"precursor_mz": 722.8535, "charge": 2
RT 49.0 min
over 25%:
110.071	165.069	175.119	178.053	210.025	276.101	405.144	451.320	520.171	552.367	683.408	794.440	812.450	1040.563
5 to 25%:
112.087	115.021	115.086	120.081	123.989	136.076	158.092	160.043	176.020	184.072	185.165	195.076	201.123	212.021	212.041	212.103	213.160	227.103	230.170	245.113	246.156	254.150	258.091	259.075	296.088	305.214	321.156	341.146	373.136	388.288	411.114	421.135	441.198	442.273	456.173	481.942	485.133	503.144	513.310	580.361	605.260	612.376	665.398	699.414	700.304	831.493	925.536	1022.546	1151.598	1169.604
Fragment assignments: 451.320 -> y1 +K[+304.2071], 552.367 -> y2 +T, 683.408 -> y3 +M, 812.450 -> y4 +E, 925.536 -> y5 +I, 1040.563 -> y6 +D, 1169.604 -> y7 +E, 276.101 -> b2 +M[+15.9949]Q, 405.144 -> b3 +E, 520.171 -> b4 +D, 665.398 -> y3-H2O, 794.440 -> y4-H2O, 1022.546 -> y6-H2O, 1151.598 -> y7-H2O, 212.103 -> b2-CH4SO, 258.091 -> b2-H2O, 259.075 -> b2-NH3, 341.146 -> b3-CH4SO, 456.173 -> b4-CH4SO, 503.144 -> b4-NH3, 373.136 -> internal QED, 305.214 -> intact tag
Plausible peptides: {"M[+15.9949]QEDIEMTK[+304.2071]": "99%"}
Mods: oxidation on M1 and a TMTpro tag on K9 | Molecular formula: C53[13C]7H102N12[15N]2O22S2 | Monoisotopic mass: 1443.6910 Da | Precursor mass error: +1.0 ppm | Matched intensity: 54% | Bonds covered: 7 of 8 | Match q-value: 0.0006

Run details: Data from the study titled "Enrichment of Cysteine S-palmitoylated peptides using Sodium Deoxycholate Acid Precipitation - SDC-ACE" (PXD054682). The study's record names Acyrthosiphon pisum and Mus musculus. The study introduces SDC-ACE, an enrichment method for S-palmitoylated peptides based on their co-precipitation with sodium deoxycholate under acidic conditions. It is applied to mouse brain, to six mouse tissues compared by TMTpro labelling, and to brains of diabetic db/db mice versus wild type. Sample conditions: material: tissue membrane protein fraction (pooled TMT mix of six tissues); tmt channels: kidney, heart, brain, liver, brown adipose tissue, white adipose tissue (2 replicates each), tissue mixture; extract: SDC-ACE enriched de-palmitoylated peptides; method: TMTpro labelling, high pH RP fractionation, Orbitrap Exploris 480, HCD; fraction: high pH fraction 04. Proteins were digested with trypsin. Frag. method: HCD.